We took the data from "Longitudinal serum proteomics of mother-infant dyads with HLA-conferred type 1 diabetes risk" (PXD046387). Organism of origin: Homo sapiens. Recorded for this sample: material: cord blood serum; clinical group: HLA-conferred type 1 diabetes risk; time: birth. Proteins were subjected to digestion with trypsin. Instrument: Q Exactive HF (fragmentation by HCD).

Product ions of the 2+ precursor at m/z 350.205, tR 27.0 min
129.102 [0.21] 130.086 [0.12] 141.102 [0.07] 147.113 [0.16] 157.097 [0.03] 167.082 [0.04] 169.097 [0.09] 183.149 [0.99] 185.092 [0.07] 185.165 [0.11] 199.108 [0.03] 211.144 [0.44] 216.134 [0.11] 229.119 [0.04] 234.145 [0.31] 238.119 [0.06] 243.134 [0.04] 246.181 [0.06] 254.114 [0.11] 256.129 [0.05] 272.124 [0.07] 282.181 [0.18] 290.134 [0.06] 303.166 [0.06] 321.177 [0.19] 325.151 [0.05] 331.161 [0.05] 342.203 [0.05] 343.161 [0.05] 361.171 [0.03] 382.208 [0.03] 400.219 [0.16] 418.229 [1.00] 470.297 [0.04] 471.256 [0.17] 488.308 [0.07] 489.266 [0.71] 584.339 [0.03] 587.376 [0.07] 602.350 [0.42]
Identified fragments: y_1 at 147.113; y_2 at 234.145; y_3 at 321.177; y_4 at 418.229; y_5 at 489.266; y_6 at 602.350; b_2 at 211.144; b_3 at 282.181; y_1-H2O at 129.102; y_1-NH3 at 130.086; y_2-H2O at 216.134; y_3-H2O at 303.166; y_4-H2O at 400.219; y_5-H2O at 471.256; y_6-H2O at 584.339; a_2 at 183.149; internal-AP-CO at 141.102; internal-PS-CO at 157.097; internal-PS-H2O at 167.082; internal-AP at 169.097; internal-PS at 185.092; internal-APS-H2O at 238.119; internal-PSS-H2O at 254.114; internal-APS at 256.129; internal-PSS at 272.124; internal-APSS at 343.161
Peptide matches:
#1 PLAPSSK (confidence 0.99)
Elemental formula: C31H54N8O10 | Cleavages seen: 6 of 6 | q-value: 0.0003 | Precursor neutral mass: 698.395 Da | Cleavage: one end was not made by the enzyme | Residues whose order the peaks leave open: none